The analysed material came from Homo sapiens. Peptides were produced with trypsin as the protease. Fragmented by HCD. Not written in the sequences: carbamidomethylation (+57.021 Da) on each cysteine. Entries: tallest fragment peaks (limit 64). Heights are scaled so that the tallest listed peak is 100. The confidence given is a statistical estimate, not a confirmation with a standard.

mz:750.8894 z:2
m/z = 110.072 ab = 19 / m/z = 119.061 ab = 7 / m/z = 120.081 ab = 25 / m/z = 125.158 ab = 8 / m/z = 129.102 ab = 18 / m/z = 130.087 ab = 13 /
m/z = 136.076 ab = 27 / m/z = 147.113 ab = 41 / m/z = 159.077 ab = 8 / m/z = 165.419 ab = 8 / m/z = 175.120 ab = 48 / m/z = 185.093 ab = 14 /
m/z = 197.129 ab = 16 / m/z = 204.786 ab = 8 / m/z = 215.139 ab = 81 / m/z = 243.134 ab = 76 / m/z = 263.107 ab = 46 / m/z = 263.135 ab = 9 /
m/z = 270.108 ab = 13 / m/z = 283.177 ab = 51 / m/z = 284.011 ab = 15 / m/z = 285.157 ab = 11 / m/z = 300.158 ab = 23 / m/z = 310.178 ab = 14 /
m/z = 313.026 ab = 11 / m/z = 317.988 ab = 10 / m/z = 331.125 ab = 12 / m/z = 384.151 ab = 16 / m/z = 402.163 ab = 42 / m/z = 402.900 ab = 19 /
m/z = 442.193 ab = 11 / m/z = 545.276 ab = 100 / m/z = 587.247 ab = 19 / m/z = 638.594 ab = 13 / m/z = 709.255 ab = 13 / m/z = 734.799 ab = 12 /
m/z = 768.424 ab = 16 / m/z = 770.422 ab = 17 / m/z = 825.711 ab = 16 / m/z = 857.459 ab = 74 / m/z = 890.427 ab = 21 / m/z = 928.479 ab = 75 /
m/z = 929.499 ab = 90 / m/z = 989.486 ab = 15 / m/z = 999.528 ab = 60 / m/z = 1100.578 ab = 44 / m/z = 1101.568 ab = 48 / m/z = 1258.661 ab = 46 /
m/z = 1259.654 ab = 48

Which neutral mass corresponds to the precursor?
(m/z − 1.00728) × 2 = 1499.764 Da.

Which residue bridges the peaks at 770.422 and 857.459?
The observed gap, 87.037, agrees with the residue mass of serine (S), 87.032.

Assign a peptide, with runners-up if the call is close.
IEGTTAASSYVFVR
How sure: 99%

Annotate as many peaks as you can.
120.081 = imm(F), 136.076 = imm(Y), 159.077 = int. GT, 175.120 = y1, 215.139 = a2, 243.134 = b2, 300.158 = b3, 770.422 = y6, 857.459 = y7, 928.479 = y8, 999.528 = y9, 1100.578 = y10, 1258.661 = y12, 1259.654 = y12 isotope

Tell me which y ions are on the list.
y1, y6, y7, y8, y9, y10 and y12.

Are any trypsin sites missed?
None present.